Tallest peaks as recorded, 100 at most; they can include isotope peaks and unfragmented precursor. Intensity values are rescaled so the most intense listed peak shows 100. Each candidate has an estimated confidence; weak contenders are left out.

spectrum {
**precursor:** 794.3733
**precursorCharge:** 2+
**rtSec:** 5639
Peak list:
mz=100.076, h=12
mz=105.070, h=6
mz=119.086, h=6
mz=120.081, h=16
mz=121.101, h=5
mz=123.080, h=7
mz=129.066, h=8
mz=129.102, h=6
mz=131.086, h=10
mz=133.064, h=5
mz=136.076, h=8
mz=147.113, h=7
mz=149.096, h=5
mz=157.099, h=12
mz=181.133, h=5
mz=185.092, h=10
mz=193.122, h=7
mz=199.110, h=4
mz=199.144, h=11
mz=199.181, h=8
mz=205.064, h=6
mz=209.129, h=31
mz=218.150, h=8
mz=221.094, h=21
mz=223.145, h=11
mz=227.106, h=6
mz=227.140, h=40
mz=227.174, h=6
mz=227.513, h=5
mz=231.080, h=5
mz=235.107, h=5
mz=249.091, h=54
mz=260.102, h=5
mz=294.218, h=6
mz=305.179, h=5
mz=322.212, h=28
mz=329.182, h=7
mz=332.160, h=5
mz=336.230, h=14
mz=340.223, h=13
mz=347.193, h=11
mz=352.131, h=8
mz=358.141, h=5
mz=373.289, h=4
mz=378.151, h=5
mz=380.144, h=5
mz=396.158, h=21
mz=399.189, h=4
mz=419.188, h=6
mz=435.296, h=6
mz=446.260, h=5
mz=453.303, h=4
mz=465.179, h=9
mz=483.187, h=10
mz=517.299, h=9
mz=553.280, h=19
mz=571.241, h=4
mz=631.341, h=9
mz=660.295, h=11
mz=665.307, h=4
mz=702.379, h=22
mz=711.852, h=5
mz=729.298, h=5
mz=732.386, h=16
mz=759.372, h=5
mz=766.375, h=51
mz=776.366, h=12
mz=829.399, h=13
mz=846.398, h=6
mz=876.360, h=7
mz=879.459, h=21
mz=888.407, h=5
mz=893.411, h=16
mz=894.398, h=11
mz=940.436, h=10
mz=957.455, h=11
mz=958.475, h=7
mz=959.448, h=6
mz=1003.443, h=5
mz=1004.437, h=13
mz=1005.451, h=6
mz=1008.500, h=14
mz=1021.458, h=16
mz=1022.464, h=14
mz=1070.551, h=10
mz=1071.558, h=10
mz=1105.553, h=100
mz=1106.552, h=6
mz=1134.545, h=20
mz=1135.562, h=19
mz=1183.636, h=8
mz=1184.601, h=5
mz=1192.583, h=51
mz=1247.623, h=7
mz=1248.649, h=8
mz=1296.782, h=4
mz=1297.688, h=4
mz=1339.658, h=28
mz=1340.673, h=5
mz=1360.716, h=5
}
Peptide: M[Oxidation]TFSPEFTNAVEAK (secure)
Modifications: oxidation on M1
Cleavages seen: 12 of 13
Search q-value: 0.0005
Protein: Prohibitin-2 (PHB2, P50085)
Location: 204-217
Species: Saccharomyces cerevisiae
Measured neutral mass: 1586.732 Da
Residues whose order the peaks leave open: M1-T2
Annotated peaks: 120.081 immonium F; 129.102 y1-H2O; 147.113 y1; 185.092 b2-CH4SO; 218.150 y2; 221.094 a2; 231.080 b2-H2O; 249.091 b2; 329.182 y3-H2O; 332.160 b3-CH4SO; 347.193 y3; 378.151 b3-H2O; 396.158 b3; 446.260 y4; 465.179 b4-H2O; 483.187 b4; 517.299 y5; 553.280 y10^2; 631.341 y6; 660.295 PEFTNA internal; 711.852 y13-H2O^2; 732.386 y7; 879.459 y8; 1008.500 y9; 1105.553 y10; 1106.552 y10 iso1; 1192.583 y11; 1339.658 y12; 1340.673 y12 iso1

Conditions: The material is from Saccharomyces cerevisiae. Protein digestion was performed with trypsin. The data come from Orbitrap Exploris 480.